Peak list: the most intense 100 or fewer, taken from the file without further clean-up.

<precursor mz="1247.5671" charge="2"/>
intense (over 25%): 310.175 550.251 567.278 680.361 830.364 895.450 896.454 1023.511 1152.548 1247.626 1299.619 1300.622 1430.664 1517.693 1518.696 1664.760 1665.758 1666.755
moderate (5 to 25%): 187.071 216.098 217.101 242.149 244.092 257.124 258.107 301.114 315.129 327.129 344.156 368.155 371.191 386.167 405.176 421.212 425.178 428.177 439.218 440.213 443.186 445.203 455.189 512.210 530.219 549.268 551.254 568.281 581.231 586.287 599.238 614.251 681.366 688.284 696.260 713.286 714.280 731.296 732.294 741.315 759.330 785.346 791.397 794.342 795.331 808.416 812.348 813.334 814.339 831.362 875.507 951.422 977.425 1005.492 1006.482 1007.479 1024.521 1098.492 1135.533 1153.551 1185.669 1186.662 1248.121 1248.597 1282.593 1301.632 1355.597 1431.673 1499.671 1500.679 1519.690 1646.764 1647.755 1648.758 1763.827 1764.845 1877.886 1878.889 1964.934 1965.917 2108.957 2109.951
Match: AAGGEGSSNVFSMFEQSQIQEYK
Reliability: near certain
PTMs: none; Mass error: +3.1 ppm; Cleavages seen: 18 of 22; Organism: Danio rerio; Observed mass: 2493.120 Da; Order not fixed by the main ion series: A1-G4, Y22-K23
Annotated peaks:
y13 1664.760
y12 1517.693
y13 M+1 1665.758
y10 1299.619
y12 M+1 1518.696
y7 895.450
y4 567.278
y5 680.361
y9 1152.548
y2 310.175
y4-NH3 550.251
y10 M+1 1300.622
b10 830.364
y8 1023.511
y11 1430.664
y13 M+2 1666.755
y7 M+1 896.454
y11 M+1 1431.673
y3-H2O 421.212
y3 439.218
y9 M+1 1153.551
y6 808.416
y8-NH3 1006.482
y14 1763.827
b10-NH3 813.334
y4 M+1 568.281
y12 M+2 1519.690
b10-H2O 812.348
y14 M+1 1764.845
y4-H2O 549.268
internal-GGE 244.092
b9 731.296
y8 M+1 1024.521
b7-H2O 512.210
b8-H2O 599.238
y13-H2O M+1 1647.755
y15 M+1 1878.889
y6-NH3 791.397
internal-EQ 258.107
y5 M+1 681.366
b10 M+1 831.362
y12-NH3 1500.679
internal-AGGE 315.129
b9-H2O 713.286
internal-GE 187.071
y15 1877.886
b5-H2O 368.155
y10 M+2 1301.632
internal-GGEG 301.114
y8-H2O 1005.492
b11 977.425
y8-NH3 M+1 1007.479
y9-NH3 1135.533
b9 M+1 732.294
b5 386.167
y10-NH3 1282.593
y13-H2O 1646.764
b7 530.219
y18 M+1 2109.951
y13-H2O M+2 1648.758
b6-H2O 425.178
internal-QSQ 344.156
b6 443.186
y12-H2O 1499.671
internal-FEQ 405.176
internal-IQE 371.191
y4-NH3 M+1 551.254
b4 257.124
y18 2108.957
internal-QS 216.098
b10-NH3 M+1 814.339
internal-QI 242.149

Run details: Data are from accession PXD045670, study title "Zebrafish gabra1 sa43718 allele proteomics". This one is from Danio rerio. enzyme=trypsin. The spectra were recorded on Q Exactive.